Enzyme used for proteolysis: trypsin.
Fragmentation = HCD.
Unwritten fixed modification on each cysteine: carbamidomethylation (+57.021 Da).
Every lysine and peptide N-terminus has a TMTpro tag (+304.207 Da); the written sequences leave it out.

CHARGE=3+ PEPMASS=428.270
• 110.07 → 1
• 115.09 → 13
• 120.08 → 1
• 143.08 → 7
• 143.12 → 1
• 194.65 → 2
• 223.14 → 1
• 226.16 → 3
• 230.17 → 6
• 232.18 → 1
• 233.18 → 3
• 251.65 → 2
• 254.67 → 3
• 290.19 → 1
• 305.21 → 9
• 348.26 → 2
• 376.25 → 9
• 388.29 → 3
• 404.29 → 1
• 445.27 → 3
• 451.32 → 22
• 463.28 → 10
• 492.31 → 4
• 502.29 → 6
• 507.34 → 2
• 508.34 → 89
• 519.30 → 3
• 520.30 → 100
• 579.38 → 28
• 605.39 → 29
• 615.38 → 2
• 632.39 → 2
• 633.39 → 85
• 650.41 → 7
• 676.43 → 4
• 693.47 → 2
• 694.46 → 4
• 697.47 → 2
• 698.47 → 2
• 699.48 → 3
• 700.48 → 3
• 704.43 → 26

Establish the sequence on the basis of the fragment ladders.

Precursor m/z 428.270 at 3+ works out to 1281.788 Da neutral mass.

In the y series, reading runs from the C-terminus and begins at water plus a proton (19.018):
y1 451.32: +432.30 = K(+304.21)
y2 508.34: +57.02 = G
y3 579.38: +71.04 = A
y4 650.41: +71.03 = A
The last y ion falls 632.39 short of MH+, which corresponds to an unresolved gap

The b-ion series, read from the N-terminus, with a start of 1.007 (one proton):
b1 376.25: +375.24 = A with the terminal +304.21
b2 463.28: +87.03 = S
b3 520.30: +57.02 = G
b4 633.39: +113.09 = L/I
b5 704.43: +71.04 = A
Spacing between the final b ion and MH+ minus water: 560.35 = a gap that may be K(+304.21) + Q (this step gives no order)

The spectrum is assigned to ASGLAAGK, calculated mass 1281.790 Da. Note that the steps do not separate L from I.

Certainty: 0.99
Labelled peaks: int AA-CO at 115.09, int AA at 143.08, y1^2 at 226.16, y2^2 at 254.67, y3^2 at 290.19, intact tag at 305.21, a1 at 348.26, b1 at 376.25, b2-H2O at 445.27, y1 at 451.32, b2 at 463.28, a3 at 492.31, b3-H2O at 502.29, y2 at 508.34, b3 at 520.30, y3 at 579.38, a4 at 605.39, b4-H2O at 615.38, b4 at 633.39, y4 at 650.41, a5 at 676.43, b5 at 704.43